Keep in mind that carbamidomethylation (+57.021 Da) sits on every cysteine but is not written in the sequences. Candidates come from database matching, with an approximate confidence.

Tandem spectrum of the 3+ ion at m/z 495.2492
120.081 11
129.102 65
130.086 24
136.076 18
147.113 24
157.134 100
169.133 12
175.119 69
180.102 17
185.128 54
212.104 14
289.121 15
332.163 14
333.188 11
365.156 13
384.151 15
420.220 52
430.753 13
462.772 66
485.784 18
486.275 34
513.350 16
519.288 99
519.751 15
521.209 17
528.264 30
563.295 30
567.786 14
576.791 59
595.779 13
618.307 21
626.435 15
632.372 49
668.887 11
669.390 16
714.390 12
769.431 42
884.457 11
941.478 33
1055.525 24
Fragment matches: 175.119 [y1], 333.188 [y3], 420.220 [y4], 519.288 [y5], 632.372 [y6], 769.431 [y7], 884.457 [y8], 941.478 [y9], 1055.525 [y10], 528.264 [y10^2], 576.791 [y11^2], 185.128 [b2], 332.163 [b3], 519.751 [y10-NH3^2], 567.786 [y11-H2O^2], 157.134 [a2], 212.104 [internal-PN], 384.151 [internal-PNGD], 521.209 [internal-PNGDH]
Peptide call: AIM[+15.9949]PNGDHIVSASR [near certain]
Calculated mass: 1482.7249 Da
Share of listed intensity explained: 61%
Backbone bonds with an ion: 11 of 13
Residues whose order the peaks leave open: A1-I2, A12-S13

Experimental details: The origin of the sample is Homo sapiens. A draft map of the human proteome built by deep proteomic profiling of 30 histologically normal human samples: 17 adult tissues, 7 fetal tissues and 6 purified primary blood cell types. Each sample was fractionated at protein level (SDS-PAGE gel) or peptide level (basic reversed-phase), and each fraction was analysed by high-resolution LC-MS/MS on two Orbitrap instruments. Sample details: clinical group: histologically normal; time: adult; material: natural killer cells; extract: basic reversed-phase peptide fractionation; method: basic reversed-phase fractionation, LTQ Orbitrap Elite; fraction: 11. The experiment used HCD for fragmentation.